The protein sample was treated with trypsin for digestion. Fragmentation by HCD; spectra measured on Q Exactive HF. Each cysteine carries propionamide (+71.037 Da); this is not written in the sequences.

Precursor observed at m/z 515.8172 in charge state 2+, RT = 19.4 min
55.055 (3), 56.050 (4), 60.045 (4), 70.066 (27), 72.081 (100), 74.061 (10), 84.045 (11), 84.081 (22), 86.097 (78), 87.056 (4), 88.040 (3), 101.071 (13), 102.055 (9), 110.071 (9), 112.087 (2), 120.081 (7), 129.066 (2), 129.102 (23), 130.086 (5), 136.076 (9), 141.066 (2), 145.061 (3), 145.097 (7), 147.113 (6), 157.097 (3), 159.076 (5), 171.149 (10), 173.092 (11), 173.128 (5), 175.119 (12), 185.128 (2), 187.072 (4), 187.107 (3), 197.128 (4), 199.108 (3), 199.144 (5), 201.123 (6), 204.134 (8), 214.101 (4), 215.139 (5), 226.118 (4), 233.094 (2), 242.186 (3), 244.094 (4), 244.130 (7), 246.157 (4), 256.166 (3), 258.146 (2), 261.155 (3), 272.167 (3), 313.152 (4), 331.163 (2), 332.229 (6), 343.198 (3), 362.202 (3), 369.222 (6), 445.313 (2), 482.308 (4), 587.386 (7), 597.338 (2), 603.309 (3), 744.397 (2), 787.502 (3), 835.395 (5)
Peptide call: TSAAIAALKGK - 0.98
Modified residues: none | Precursor mass error: +1.6 ppm | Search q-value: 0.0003 | Precursor neutral mass: 1029.620 Da | Stretches of unproven order: T1-A4
Marked peaks: imm. S 60.045, a1 74.061, imm. K-NH3 84.081, imm. L/I 86.097, y1-H2O 129.102, y1-NH3 130.086, y1 147.113, y2-NH3 187.107, y2 204.134, internal AAI 256.166, b4-H2O 313.152, b4 331.163, y3 332.229, internal SAAI 343.198, y4 445.313, y6 587.386